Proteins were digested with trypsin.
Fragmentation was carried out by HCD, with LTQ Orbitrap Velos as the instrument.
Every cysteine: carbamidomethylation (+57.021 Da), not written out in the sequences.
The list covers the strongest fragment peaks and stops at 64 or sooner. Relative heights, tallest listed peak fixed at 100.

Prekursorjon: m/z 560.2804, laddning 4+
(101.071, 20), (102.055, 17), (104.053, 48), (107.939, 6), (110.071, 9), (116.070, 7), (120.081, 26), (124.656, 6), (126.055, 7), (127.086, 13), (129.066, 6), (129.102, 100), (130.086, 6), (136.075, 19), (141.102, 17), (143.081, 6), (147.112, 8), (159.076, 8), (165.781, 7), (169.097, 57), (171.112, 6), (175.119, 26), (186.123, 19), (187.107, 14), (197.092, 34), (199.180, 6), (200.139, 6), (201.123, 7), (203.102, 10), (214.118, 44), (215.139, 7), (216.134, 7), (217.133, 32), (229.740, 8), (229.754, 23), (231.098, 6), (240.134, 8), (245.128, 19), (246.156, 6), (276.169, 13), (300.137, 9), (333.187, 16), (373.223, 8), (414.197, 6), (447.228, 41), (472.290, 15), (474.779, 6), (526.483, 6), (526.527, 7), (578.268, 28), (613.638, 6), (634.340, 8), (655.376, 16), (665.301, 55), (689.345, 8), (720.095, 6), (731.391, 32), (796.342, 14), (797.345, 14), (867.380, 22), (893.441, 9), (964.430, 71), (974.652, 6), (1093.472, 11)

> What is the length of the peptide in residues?
A total of 21 residues.

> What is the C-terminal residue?
Arginine, written R.

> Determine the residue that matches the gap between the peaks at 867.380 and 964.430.
Observed difference: 97.050. Matching residue: proline (P). Residue mass: 97.053.

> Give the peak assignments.
964.43 is y9; 169.10 is int PA; 665.30 is y6; 104.05 is Imm-M; 214.12 is b2; 447.23 is y4; 197.09 is b2-NH3; 217.13 is int PF-CO; 578.27 is y5; 120.08 is Imm-F; 175.12 is y1; 867.38 is y8; 245.13 is int PF; 186.12 is a2; 141.10 is int PA-CO; 102.06 is Imm-E; 333.19 is y3; 472.29 is int PFKV; 797.35 is y7 M+1; 796.34 is y7; 187.11 is int VS; 276.17 is int FK; 1093.47 is y10; 300.14 is int PAM; 373.22 is int PFK; 159.08 is int SA; 216.13 is int SK; 246.16 is y2

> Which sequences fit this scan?
VNPFKVSASSKEPAMSMNSAR (confident, 99%)

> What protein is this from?
WD repeat and HMG-box DNA-binding protein 1 (WDHD1, O75717), residues 911 to 931.

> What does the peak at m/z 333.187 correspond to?
m/z 333.187 is labelled y3, which refers to the last 3 residues (SAR), charge 1+.